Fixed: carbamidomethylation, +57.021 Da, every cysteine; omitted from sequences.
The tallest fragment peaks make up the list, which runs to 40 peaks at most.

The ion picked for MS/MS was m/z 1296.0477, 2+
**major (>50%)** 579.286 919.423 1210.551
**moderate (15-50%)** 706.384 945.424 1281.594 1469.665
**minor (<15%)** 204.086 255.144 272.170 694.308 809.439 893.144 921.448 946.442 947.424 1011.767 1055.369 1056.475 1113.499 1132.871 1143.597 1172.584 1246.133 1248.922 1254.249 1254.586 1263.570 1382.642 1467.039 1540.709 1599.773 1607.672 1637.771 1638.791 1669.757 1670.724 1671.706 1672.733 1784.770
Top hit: TVM[+15.9949]SGENADEASTAPGHPQDGSYPR selected as M+1 [low]; TVM[+15.9949]SGEN[+0.9840]ADEASTAPGHPQDGSYPR [very low]
Identified fragments (top candidate):
y2-NH3	255.144
y2	272.170
y5	579.286
y6	694.308
y8	919.423
y9	1056.475
y10	1113.499
y11	1210.551
y12-H2O	1263.570
y12	1281.594
y13	1382.642
y14	1469.665
y15	1540.709
y16	1669.757
b17	1671.706
y17	1784.770

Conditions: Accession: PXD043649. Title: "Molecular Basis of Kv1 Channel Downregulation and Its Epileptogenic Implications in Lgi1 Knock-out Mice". Taxon: Mus musculus. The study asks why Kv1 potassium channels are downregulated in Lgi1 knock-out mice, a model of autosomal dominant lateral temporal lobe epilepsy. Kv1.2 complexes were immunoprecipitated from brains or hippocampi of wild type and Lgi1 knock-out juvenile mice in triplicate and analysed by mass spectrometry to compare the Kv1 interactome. Sample conditions: extract: anti-Kv1.2 immunoprecipitate (CHAPS-solubilised). The enzyme used for digestion was trypsin. Instrument: Q Exactive.